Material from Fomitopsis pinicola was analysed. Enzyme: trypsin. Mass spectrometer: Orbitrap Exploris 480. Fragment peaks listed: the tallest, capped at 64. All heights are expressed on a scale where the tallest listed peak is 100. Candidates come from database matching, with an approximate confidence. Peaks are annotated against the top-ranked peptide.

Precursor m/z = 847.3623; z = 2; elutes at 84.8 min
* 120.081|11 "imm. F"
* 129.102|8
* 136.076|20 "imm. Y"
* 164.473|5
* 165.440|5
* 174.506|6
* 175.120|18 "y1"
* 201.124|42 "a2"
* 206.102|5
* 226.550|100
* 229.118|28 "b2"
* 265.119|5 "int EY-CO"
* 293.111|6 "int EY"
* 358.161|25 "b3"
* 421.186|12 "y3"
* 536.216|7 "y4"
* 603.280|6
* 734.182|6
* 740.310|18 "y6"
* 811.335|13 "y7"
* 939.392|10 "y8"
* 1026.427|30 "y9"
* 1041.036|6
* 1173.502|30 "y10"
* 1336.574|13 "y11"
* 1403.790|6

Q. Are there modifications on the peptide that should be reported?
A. Negative.

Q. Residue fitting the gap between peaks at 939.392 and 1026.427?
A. It works out to 87.035, which fits serine (S) (residue mass 87.032).

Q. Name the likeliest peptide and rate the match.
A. DLEYFSQAGFDMDR
Estimated probability: 99%